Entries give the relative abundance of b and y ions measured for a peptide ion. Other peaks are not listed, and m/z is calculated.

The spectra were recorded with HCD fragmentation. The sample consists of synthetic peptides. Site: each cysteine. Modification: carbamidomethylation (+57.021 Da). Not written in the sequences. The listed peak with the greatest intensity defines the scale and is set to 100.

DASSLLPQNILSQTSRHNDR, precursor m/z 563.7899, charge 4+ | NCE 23
175.119 <2> "y1"
187.071 <28> "b2"
274.103 <8> "b3"
361.135 <2> "b4"
392.694 <1> "y6++"
405.206 <2> "y10+++"
442.901 <2> "y11+++"
474.219 <7> "b5"
480.915 <2> "y12+++"
507.247 <1> "y8++"
550.763 <15> "y9++"
555.952 <100> "y14+++"
587.304 <7> "b6"
593.647 <52> "y15+++"
607.305 <46> "y10++"
631.341 <13> "y16+++"
655.005 <1> "b18+++"
660.352 <13> "y17+++"
663.847 <8> "y11++"
684.356 <1> "b7"
689.363 <31> "y18+++"
720.869 <16> "y12++"
784.898 <3> "y13++"
833.424 <70> "y14++"
889.966 <5> "y15++"
926.458 <3> "b9"
946.508 <1> "y16++"

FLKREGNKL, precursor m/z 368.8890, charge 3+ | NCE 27
132.102 <11> "y1"
260.197 <3> "y2"
261.160 <6> "b2"
273.182 <1> "b4++"
337.703 <1> "b5++"
358.706 <5> "y6++"
366.214 <11> "b6++"
374.240 <1> "y3"
422.754 <100> "y7++"
431.261 <1> "y4"
479.296 <77> "y8++"
487.283 <23> "b8++"
545.356 <1> "b4"
560.304 <1> "y5"
674.398 <1> "b5"
716.405 <2> "y6"
731.420 <6> "b6"
844.500 <2> "y7"
845.463 <4> "b7"

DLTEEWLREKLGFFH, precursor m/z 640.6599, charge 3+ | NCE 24
156.077 <18> "y1"
229.118 <19> "b2"
303.145 <3> "y2"
330.166 <6> "b3"
374.711 <1> "y6++"
459.209 <1> "b4"
507.235 <5> "y4"
517.283 <6> "y8++"
573.825 <3> "y9++"
588.251 <2> "b5"
620.319 <8> "y5"
650.830 <2> "b10++"
666.864 <9> "y10++"
707.372 <3> "b11++"
731.385 <16> "y11++"
795.907 <25> "y12++"
846.431 <100> "y13++"
882.951 <5> "b14++"
1172.558 <1> "b9"

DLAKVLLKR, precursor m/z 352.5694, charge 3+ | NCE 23
175.119 <3> "y1"
208.653 <2> "y3++"
229.118 <9> "b2"
265.195 <1> "y4++"
300.155 <1> "b3"
303.214 <7> "y2"
314.729 <3> "y5++"
378.776 <12> "y6++"
414.295 <100> "y7++"
416.298 <10> "y3"
428.250 <1> "b4"
470.837 <5> "y8++"
527.319 <4> "b5"
529.382 <10> "y4"
628.450 <17> "y5"
640.403 <3> "b6"

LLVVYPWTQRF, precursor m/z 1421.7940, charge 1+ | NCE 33
227.175 <69> "b2"
322.187 <10> "y2"
326.244 <100> "b3"
425.312 <31> "b4"
450.246 <12> "y3"
551.294 <15> "y4"
834.426 <47> "y6"
997.489 <22> "y7"
1256.715 <17> "b10"

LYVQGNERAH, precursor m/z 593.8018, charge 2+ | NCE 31
156.077 <22> "y1"
227.114 <5> "y2"
277.155 <100> "b2"
376.223 <13> "b3"
383.215 <5> "y3"
406.194 <21> "y7++"
455.728 <67> "y8++"
504.282 <3> "b4"
512.258 <4> "y4"
537.260 <28> "y9++"
626.300 <8> "y5"
683.322 <80> "y6"
811.381 <87> "y7"
910.449 <69> "y8"
960.490 <3> "b8"
1031.527 <9> "b9"
1073.512 <4> "y9"

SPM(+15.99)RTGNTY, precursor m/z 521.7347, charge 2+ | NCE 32
182.081 <73> "y1"
185.092 <19> "b2"
283.129 <72> "y2"
380.674 <30> "b7++"
431.198 <13> "b8++"
478.219 <100> "y8++"
488.229 <16> "b4"
646.298 <18> "b6"
711.342 <23> "y6"
760.341 <79> "b7"
858.377 <37> "y7"
861.388 <33> "b8"

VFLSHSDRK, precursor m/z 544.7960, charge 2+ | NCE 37
147.113 <48> "y1"
247.144 <80> "b2"
303.214 <35> "y2"
321.670 <34> "y5++"
360.228 <7> "b3"
365.186 <44> "y6++"
421.728 <33> "y7++"
495.262 <21> "y8++"
505.273 <51> "y4"
642.332 <34> "y5"
729.364 <100> "y6"
842.448 <71> "y7"
989.516 <13> "y8"